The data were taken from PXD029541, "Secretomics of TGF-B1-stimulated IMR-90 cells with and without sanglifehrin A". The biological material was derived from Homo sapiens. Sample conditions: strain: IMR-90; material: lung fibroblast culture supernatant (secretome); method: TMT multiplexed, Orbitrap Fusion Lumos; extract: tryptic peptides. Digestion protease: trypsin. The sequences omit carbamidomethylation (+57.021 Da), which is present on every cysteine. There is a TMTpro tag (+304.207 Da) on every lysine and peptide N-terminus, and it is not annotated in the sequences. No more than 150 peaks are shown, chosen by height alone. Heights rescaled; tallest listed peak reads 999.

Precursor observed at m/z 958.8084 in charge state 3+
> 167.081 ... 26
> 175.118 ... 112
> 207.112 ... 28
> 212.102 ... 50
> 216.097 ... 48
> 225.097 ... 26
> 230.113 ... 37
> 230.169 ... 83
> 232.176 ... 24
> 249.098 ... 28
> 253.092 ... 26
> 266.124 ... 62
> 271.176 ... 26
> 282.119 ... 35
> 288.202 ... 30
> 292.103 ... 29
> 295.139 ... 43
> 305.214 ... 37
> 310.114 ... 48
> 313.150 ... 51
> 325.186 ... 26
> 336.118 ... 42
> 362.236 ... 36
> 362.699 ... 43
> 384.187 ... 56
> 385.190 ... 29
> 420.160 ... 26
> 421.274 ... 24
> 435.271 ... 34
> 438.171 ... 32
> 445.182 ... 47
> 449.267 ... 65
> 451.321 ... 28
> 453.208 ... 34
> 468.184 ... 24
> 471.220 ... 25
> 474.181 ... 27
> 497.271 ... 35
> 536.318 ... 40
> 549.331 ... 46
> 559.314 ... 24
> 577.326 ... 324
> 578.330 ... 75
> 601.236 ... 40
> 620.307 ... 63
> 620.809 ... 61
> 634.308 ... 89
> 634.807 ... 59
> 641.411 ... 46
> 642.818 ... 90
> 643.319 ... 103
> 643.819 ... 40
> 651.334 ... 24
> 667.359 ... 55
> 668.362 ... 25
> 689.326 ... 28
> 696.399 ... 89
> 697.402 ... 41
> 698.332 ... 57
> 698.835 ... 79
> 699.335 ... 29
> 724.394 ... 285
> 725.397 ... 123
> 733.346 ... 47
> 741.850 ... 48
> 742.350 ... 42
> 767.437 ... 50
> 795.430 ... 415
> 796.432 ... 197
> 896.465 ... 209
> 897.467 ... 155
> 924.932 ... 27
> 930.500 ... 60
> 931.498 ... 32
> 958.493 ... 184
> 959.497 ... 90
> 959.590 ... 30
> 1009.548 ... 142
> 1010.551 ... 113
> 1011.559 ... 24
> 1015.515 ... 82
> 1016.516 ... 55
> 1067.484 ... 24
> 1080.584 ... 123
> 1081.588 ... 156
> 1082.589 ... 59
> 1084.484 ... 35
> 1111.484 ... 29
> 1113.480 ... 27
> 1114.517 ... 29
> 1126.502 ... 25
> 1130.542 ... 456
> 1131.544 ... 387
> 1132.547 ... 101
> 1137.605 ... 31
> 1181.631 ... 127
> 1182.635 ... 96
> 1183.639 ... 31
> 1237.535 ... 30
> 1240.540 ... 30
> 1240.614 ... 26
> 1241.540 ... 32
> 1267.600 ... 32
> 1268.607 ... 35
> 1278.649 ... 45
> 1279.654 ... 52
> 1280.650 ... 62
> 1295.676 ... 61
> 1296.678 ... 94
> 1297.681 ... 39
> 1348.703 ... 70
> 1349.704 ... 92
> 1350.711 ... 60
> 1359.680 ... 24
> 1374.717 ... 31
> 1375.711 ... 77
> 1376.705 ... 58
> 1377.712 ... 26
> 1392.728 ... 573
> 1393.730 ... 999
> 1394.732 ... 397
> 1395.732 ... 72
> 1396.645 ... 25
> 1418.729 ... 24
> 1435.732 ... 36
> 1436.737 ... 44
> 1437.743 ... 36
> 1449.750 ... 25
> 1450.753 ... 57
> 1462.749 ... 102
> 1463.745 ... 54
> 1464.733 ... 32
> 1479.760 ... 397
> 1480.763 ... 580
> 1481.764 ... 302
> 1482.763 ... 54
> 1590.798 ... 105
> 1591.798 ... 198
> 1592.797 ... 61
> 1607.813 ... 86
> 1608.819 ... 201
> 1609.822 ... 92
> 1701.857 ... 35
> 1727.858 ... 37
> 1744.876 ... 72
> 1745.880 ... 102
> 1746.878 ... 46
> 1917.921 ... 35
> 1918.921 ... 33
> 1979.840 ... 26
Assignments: 175.118 y1 +R, 288.202 y2 +L, 435.271 y3 +F, 536.318 y4 +T, 667.359 y5 +M, 896.465 y7 +TQ, 1009.548 y8 +I, 1080.584 y9 +A, 1181.631 y10 +T, 1295.676 y11 +N, 1392.728 y12 +P, 1479.760 y13 +S, 1607.813 y14 +Q, 1744.876 y15 +H, 362.236 b1 +G, 449.267 b2 +S, 577.326 b3 +Q, 724.394 b4 +F, 795.430 b5 +A, 1015.515 b7 +YG, 1130.542 b8 +D, 1267.600 b9 +H, 634.308 b9^2+, 698.332 b10^2+ +Q, 741.850 b11^2+ +S, 271.176 y2-17, 1278.649 y11-17, 1374.717 y12-18, 1375.711 y12-17, 1590.798 y14-17, 1727.858 y15-17, 559.314 b3-18, 689.326 b10-18^2+, 924.932 b15-17^2+, 421.274 a2, 549.331 a3, 696.399 a4, 767.437 a5, 212.102 int PN, 216.097 int SQ, 225.097 int DH-28, 230.113 int TQ, 253.092 int DH, 266.124 int HQ, 295.139 int QSP-18, 310.114 int GDH, 313.150 int QSP, 336.118 int YGD, 384.187 int PNTA, 438.171 int GDHQ, 468.184 int DHQS, 497.271 int PNTAI, 305.214 tag ion, 385.190 int PNTA 13C, 578.330 b3 13C, 634.807 b9^2+ 13C, 668.362 y5 13C, 697.402 a4 13C, 698.835 b10^2+ 13C, 699.335 b10^2+ 13C2, 725.397 b4 13C, 742.350 b11^2+ 13C, 796.432 b5 13C, 897.467 y7 13C, 1010.551 y8 13C, 1011.559 y8 13C2, 1016.516 b7 13C, 1081.588 y9 13C, 1082.589 y9 13C2, 1131.544 b8 13C, 1132.547 b8 13C2, 1182.635 y10 13C, 1183.639 y10 13C2, 1268.607 b9 13C, 1279.654 y11-17 13C, 1280.650 y11-17 13C2, 1296.678 y11 13C, 1297.681 y11 13C2, 1376.705 y12-17 13C, 1377.712 y12-17 13C2, 1480.763 y13 13C, 1481.764 y13 13C2, 1482.763 y13 13C3, 1591.798 y14-17 13C, 1592.797 y14-17 13C2, 1745.880 y15 13C, 1746.878 y15 13C2
Shortlist:
* GSQFAYGDHQSPNTAITQMTFLR (fairly confident, 95%)
Elemental formula: C120[13C]7H193N33[15N]2O39S; Theoretical neutral mass: 2873.4091 Da; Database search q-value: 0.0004; Taxon: Homo sapiens